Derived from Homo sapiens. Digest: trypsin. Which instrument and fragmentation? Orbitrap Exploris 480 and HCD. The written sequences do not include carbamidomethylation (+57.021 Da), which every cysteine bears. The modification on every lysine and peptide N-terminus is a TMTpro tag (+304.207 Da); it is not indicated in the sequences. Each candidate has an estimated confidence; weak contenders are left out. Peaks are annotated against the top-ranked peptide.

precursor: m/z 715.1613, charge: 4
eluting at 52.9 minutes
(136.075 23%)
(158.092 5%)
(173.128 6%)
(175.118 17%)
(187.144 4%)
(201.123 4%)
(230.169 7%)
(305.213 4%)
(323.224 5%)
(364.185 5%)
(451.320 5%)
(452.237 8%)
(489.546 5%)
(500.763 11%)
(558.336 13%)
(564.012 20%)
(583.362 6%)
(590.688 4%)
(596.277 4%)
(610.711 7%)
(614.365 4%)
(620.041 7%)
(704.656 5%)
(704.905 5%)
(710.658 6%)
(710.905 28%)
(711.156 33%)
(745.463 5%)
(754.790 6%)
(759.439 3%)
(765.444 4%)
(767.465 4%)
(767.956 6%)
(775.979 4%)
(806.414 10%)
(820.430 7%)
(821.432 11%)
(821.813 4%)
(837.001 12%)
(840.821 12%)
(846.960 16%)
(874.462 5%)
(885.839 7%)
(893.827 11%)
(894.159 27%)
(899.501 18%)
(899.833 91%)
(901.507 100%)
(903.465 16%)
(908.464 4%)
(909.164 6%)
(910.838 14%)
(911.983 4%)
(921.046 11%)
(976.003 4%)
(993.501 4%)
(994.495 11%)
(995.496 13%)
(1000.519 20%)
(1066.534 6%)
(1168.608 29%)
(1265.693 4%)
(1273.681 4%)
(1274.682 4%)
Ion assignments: 136.075 imm(Y), 158.092 y1-NH3, 175.118 y1, 305.213 whole tag, 452.237 y9^2, 500.763 y10^2, 564.012 b9^3, 583.362 b4^2, 596.277 y6, 620.041 b11^3, 710.658 precursor-H2O^4, 710.905 precursor-NH3^4, 711.156 precursor-NH3^4 M+1, 754.790 b15^3, 767.465 b8^2, 806.414 y8, 821.813 b18^3, 837.001 b9-NH3^2, 840.821 b19^3, 846.960 y17^2, 903.465 y9, 921.046 b11-NH3^2, 976.003 y19^2, 1000.519 y10, 1168.608 y12
Suggested sequence: KR[Methyl]EEAPSLRPAPPPISGGGYR - long shot, 35% / KRE[Methyl]EAPSLRPAPPPISGGGYR - long shot, 25% / KREE[Methyl]APSLRPAPPPISGGGYR - long shot, 25%
Too few site-determining ions to place the modification firmly.